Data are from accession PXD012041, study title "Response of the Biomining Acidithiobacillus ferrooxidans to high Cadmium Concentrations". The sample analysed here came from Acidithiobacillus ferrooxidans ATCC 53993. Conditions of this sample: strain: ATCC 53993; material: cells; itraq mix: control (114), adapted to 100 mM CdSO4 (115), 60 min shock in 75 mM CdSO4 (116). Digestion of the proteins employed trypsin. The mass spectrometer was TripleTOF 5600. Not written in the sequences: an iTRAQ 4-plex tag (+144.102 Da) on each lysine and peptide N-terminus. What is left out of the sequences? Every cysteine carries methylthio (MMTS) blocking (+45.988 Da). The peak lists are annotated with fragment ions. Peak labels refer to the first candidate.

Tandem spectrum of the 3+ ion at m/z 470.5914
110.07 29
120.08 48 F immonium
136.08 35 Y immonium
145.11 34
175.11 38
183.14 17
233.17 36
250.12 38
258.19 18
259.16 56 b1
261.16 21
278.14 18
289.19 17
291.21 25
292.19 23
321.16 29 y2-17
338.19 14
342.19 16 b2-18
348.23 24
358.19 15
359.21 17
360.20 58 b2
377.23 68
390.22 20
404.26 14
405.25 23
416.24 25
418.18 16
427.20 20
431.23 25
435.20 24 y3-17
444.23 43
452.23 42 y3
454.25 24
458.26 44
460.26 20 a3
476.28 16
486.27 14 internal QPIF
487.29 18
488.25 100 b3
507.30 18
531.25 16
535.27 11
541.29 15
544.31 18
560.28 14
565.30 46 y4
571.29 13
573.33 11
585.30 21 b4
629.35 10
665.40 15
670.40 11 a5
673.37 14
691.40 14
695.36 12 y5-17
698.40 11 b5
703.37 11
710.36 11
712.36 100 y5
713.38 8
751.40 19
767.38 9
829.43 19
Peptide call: NTQPIFINYR
Est. probability: 99%
Formula: C62[13C]3H100N17[15N]O17
Theoretical neutral mass: 1408.7585 Da
Mass error: -4.3 ppm
Protein: Amidophosphoribosyltransferase (purF, A0A2W1KBK3)
Position in protein: 102-111
Species: Acidithiobacillus ferrooxidans
Observed mass: 1408.752 Da